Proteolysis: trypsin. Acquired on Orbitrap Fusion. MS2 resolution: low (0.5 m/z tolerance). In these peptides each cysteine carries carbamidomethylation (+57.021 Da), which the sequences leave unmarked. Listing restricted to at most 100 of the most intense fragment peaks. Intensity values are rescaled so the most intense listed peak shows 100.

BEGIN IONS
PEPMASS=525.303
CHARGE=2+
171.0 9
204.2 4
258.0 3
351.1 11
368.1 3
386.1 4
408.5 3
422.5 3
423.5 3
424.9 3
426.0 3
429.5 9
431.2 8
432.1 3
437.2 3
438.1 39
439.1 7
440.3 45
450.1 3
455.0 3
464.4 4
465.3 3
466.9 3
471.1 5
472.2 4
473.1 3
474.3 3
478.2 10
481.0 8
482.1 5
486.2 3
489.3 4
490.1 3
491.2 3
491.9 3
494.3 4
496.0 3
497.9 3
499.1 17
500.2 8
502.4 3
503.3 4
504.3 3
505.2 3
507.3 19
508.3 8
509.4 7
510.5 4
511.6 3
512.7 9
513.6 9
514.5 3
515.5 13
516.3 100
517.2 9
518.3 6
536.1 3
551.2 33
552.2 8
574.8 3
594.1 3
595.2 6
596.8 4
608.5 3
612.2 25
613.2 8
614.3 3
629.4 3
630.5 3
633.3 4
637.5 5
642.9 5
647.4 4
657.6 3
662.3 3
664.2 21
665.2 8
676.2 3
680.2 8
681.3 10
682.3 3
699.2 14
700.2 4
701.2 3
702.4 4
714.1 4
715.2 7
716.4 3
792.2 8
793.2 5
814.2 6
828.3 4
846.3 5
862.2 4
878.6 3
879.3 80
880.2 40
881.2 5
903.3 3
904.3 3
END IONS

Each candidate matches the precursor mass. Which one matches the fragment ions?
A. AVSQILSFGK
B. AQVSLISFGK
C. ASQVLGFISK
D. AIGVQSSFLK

A, AVSQILSFGK. Matches among the b and y ions: 17 for A, 13 for B, 7 for C and 4 for D.

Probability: 0.99
What each peak is:
171.0	b2
258.0	b3
351.1	y3
368.1	b4-H2O
386.1	b4
438.1	y4
439.1	y4 isotope
440.3	y8(2+)
499.1	b5
516.3	precursor-H2O(2+)
551.2	y5
552.2	y5 isotope
595.2	b6-NH3
612.2	b6
613.2	b6 isotope
664.2	y6
665.2	y6 isotope
681.3	b7-H2O
699.2	b7
700.2	b7 isotope
792.2	y7
793.2	y7 isotope
828.3	b8-H2O
846.3	b8
879.3	y8
880.2	y8 isotope
903.3	b9